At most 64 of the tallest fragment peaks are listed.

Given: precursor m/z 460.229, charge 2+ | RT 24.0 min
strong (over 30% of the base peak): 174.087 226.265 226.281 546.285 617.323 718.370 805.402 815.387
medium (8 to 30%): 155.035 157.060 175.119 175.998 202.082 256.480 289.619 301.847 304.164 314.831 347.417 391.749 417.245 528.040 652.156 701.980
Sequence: NSTAEIER 0.99
Formula: C36H62N12O16; Explained intensity: 51%; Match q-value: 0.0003; Precursor neutral mass: 918.443 Da; Order not shown by the fragments: none
Identified fragments:
  174.087 a(2)+
  175.119 y(1)+
  202.082 b(2)+
  304.164 y(2)+
  417.245 y(3)+
  546.285 y(4)+
  617.323 y(5)+
  718.370 y(6)+
  805.402 y(7)+

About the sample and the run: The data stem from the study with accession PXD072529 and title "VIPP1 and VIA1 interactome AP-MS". Species in the dataset: Synechocystis sp. PCC 6803 and Chlamydomonas reinhardtii. The study identifies interaction partners of the chloroplast protein VIA1 and the thylakoid remodelling factor VIPP1, using FLAG and anti-VIPP1 co-immunoprecipitation with mass spectrometry in Chlamydomonas reinhardtii under standard and high light, in wild type and via1 backgrounds, with bead-only or untagged controls. A FLAG IP of a tagged VIA1 ortholog in Synechocystis sp. PCC 6803 tests conservation. Digitonin lysis, anti-VIPP1 (Protein A Dynabeads) or anti-FLAG M2 immunoprecipitation, SDS-PAGE, in-gel reduction, alkylation and trypsin digestion; nano-LC C18 with Orbitrap Exploris 480 FAIMS DDA or Orbitrap Astral DIA. Digestion protease: trypsin. Fragmentation type: HCD.